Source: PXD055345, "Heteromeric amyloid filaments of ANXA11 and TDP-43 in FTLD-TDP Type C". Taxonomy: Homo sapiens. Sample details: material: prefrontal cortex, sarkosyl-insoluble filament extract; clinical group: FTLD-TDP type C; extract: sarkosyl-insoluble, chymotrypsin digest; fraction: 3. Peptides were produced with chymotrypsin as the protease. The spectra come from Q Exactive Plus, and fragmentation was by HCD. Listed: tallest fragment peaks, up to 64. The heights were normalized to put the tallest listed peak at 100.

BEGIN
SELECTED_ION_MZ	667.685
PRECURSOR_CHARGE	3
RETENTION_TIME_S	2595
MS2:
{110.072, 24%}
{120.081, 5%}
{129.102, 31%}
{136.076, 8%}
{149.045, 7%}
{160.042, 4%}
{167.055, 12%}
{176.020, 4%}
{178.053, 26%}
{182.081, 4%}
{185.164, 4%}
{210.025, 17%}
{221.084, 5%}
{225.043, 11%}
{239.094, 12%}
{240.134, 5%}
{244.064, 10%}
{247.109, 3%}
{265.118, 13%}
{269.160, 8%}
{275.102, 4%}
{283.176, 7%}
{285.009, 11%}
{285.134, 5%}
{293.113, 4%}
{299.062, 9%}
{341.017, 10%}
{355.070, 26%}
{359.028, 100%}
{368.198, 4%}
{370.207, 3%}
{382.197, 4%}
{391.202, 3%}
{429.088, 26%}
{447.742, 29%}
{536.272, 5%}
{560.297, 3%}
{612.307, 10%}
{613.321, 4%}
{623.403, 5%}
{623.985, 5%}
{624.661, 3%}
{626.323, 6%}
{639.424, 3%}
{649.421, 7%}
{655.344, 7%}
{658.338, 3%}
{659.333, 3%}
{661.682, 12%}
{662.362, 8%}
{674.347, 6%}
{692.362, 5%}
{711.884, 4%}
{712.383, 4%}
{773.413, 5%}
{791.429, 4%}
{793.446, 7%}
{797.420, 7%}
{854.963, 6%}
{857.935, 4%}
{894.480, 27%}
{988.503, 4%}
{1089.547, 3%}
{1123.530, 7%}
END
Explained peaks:
  269.160 y2
  370.207 y3
  612.307 y6
  797.420 y8
  894.480 y9
  447.742 y9(2+)
  655.344 y14(2+)
  711.884 y15(2+)
  854.963 y18(2+)
  293.113 b2
  692.362 b6
  791.429 b7
  275.102 b2-H2O
  674.347 b6-H2O
  773.413 b7-H2O
  988.503 b10-H2O
  1089.547 b11-H2O
  857.935 b18-H2O(2+)
  265.118 a2
  661.682 p-H2O(3+)
  283.176 int PGK
  110.072 imm(H)
  136.076 imm(Y)
  712.383 y15(2+) iso1
Putative peptide: EYGTKLVGGTTPGKGGQTHL
ID confidence: high
Modified residues: none; Molecular formula: C87H141N25O29; Monoisotopic mass: 2000.0327 Da; Share of listed intensity explained: 33%; Source protein: Succinate--CoA ligase [ADP/GDP-forming] subunit alpha, mitochondrial (SUCLG1, P53597); Position in protein: 77-96; Taxon: Homo sapiens; Measured neutral mass: 2000.033 Da